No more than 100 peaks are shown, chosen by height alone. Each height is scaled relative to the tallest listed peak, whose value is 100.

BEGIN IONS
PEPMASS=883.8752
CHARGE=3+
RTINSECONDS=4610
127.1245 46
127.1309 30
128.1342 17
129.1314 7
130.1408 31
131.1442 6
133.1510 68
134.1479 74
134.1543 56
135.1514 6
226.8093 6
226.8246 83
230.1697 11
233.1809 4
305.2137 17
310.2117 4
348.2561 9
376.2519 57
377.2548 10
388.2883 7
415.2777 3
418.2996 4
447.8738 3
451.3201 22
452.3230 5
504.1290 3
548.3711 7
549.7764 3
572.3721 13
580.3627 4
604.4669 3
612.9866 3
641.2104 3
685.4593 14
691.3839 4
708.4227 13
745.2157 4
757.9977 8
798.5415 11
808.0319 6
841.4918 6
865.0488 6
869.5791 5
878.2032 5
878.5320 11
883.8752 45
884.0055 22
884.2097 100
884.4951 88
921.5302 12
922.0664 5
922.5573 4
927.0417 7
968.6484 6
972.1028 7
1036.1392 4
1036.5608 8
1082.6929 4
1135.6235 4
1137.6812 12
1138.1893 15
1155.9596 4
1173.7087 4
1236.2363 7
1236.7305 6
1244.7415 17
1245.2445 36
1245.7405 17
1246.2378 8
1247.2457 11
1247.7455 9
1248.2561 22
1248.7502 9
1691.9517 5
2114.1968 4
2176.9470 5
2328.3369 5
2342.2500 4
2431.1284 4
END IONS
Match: [TMTpro]-APVILAVNK[TMTpro]VDNVQEK[TMTpro]
Probability correct: 0.99
Alternatives: none
Mods: a TMTpro tag on the N-terminus, a TMTpro tag on K9 and a TMTpro tag on K16
Mass error: -0.3 ppm
Cleavages seen: 14 of 15
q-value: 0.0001
Measured neutral mass: 2648.604 Da
Ion assignments: 884.2097 precursor³⁺ M+1, 134.1479 reporter, 133.1510 reporter, 376.2519 b1, 134.1543 reporter, 127.1245 reporter, 883.8752 precursor³⁺, 130.1408 reporter, 127.1309 reporter, 451.3201 y1, 128.1342 reporter, 305.2137 whole tag, 1138.1893 y15²⁺ M+1, 685.4593 b4, 572.3721 b3, 708.4227 y3, 1137.6812 y15²⁺, 921.5302 y5, 878.5320 precursor-NH3³⁺ M+1, 798.5415 b5, 377.2548 b1 M+1, 348.2561 a1, 1036.5608 y6, 757.9977 b9²⁺, 129.1314 reporter, 865.0488 b11²⁺, 135.1514 reporter, 968.6484 b7, 131.1442 reporter, 841.4918 y9²⁺, 869.5791 b6, 878.2032 precursor-NH3³⁺, 452.3230 y1 M+1, 922.0664 b12²⁺, 1082.6929 b8, 1135.6235 y7, 580.3627 y2, 310.2117 int PVI

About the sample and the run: The protease used was trypsin. The instrument in this experiment was Orbitrap Fusion Lumos.